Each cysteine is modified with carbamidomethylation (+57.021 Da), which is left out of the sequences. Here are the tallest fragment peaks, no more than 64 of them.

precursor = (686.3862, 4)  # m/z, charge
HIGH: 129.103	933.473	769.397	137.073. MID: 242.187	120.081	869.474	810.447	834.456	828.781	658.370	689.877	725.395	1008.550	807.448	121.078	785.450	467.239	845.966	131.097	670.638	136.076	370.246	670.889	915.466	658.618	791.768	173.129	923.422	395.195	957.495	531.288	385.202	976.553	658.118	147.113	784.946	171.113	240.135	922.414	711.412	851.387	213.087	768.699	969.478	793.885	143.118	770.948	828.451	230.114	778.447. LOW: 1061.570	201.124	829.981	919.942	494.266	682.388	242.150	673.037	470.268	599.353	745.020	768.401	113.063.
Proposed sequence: IKQTQKPDLAGLAGFLKPLNDVTM(+15.99)K, 99%
Calculated monoisotopic mass: 2741.5150 Da
Matched intensity: 62%
Cleavages seen: 17 of 24
Source protein: Cyclase-associated protein 1 (CAP1, O65902)
Residues: 96-120
Assigned peaks: 120.081 [imm F], 129.103 [y1-H2O], 147.113 [y1], 242.150 [int(LAG)], 242.187 [b2], 370.246 [b3], 395.195 [y3], 467.239 [y8²⁺], 470.268 [b8²⁺], 494.266 [y4], 531.288 [y9²⁺], 599.353 [b5], 658.118 [y24⁴⁺], 658.370 [y24⁴⁺ iso1], 658.618 [y24⁴⁺ iso2], 689.877 [y12²⁺], 711.412 [b14²⁺], 725.395 [y13²⁺], 778.447 [y15-CH4SO²⁺], 784.946 [b15²⁺], 785.450 [b15²⁺ iso1], 791.768 [y22³⁺], 810.447 [y15²⁺], 834.456 [y23³⁺], 845.966 [y16²⁺], 869.474 [y8-CH4SO], 915.466 [y8-H2O], 933.473 [y8], 976.553 [y19-CH4SO²⁺], 1008.550 [y19²⁺], 1061.570 [y9]

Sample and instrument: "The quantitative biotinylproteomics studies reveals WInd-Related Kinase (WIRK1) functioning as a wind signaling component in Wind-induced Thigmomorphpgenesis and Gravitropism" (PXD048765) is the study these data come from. Species of origin: Arabidopsis thaliana. Experimental condition: material: aerial parts; treatment: wind 4 m/s for 5 min; genotype: MKK1-TurboID transgenic. Source instrument: Orbitrap Fusion Lumos.